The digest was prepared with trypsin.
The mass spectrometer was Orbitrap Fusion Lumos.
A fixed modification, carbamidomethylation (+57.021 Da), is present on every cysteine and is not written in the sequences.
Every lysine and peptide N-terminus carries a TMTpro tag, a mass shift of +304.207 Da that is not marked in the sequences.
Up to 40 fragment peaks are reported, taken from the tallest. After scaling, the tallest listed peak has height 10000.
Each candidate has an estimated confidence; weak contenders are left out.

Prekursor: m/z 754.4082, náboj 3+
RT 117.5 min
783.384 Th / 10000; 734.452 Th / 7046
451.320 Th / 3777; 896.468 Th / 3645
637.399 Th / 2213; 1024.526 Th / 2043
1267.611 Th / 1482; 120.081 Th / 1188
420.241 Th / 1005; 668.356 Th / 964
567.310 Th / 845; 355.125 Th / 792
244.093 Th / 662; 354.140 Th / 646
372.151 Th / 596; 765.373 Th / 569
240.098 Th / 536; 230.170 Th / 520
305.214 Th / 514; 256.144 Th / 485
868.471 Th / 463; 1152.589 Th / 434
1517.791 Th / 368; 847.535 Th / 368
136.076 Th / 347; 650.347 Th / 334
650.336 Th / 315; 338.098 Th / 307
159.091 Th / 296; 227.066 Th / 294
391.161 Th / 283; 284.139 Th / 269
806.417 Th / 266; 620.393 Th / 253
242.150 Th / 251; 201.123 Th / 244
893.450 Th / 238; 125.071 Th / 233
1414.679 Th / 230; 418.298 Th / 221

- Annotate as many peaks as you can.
  451.320 y1 +K
637.399 y2 +W
734.452 y3 +P
847.535 y4 +L
420.241 b1 +D
567.310 b2 +F
668.356 b3 +T
783.384 b4 +D
896.468 b5 +I
1024.526 b6 +Q
1152.589 b7 +Q
1267.611 b8 +D
1414.679 b9 +F
650.347 b3-H2O
765.373 b4-H2O
868.471 a5
242.150 int(IQ)
244.093 int(QD)
256.144 int(PW-CO)
284.139 int(PW)
372.151 int(QQD)
391.161 int(QDF)
120.081 immonium F
159.091 immonium W
305.214 whole tag

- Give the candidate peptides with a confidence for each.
  DFTDIQQDFLPWK - high, 99%

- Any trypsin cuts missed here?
  None.